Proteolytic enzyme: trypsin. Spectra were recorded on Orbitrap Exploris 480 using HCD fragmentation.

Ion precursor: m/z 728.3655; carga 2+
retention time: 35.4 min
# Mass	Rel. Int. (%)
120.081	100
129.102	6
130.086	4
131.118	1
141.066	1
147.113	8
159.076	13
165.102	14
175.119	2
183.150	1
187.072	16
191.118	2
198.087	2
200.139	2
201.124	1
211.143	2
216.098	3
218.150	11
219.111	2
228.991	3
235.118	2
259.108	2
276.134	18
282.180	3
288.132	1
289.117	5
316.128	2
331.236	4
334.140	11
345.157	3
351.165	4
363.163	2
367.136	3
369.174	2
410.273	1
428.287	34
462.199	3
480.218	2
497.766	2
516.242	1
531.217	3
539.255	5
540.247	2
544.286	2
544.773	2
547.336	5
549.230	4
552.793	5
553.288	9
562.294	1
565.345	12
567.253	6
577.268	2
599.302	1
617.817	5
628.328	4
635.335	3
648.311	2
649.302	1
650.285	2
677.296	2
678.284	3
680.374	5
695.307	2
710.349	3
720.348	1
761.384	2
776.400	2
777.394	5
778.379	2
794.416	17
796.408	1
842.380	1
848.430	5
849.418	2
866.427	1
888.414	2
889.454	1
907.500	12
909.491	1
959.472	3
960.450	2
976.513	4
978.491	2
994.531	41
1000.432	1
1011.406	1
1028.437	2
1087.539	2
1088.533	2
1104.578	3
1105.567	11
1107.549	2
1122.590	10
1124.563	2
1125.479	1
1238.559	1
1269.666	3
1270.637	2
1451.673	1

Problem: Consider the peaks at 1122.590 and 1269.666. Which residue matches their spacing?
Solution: A gap of 147.076 fits phenylalanine (F), residue mass 147.068.

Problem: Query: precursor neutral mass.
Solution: That works out to 1454.716 Da: (m/z − 1.00728) × 2.

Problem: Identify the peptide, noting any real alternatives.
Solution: DAFQSINDHPLAK (firm)

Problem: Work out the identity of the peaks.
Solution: 147.113 is y1; 218.150 is y2; 331.236 is y3; 428.287 is y4; 565.345 is y5; 680.374 is y6; 794.416 is y7; 907.500 is y8; 994.531 is y9; 497.766 is y9(2+); 1122.590 is y10; 1269.666 is y11; 635.335 is y11(2+); 187.072 is b2; 334.140 is b3; 462.199 is b4; 549.230 is b5; 1028.437 is b9; 129.102 is y1-18; 130.086 is y1-17; 200.139 is y2-18; 201.124 is y2-17; 410.273 is y4-18; 776.400 is y7-18; 777.394 is y7-17; 976.513 is y9-18; 1104.578 is y10-18; 1105.567 is y10-17; 552.793 is y10-18(2+); 553.288 is y10-17(2+); 316.128 is b3-18; 531.217 is b5-18; 159.076 is a2; 183.150 is internal PL-28; 191.118 is internal AF-28; 198.087 is internal QS-18; 211.143 is internal PL; 216.098 is internal QS; 219.111 is internal AF; 235.118 is internal HP; 276.134 is internal FQ; 282.180 is internal PLA; 345.157 is internal FQS-18; 363.163 is internal FQS; 367.136 is internal NDH; 480.218 is internal INDH; 120.081 is immonium F

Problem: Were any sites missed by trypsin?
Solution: Missed cleavages: none.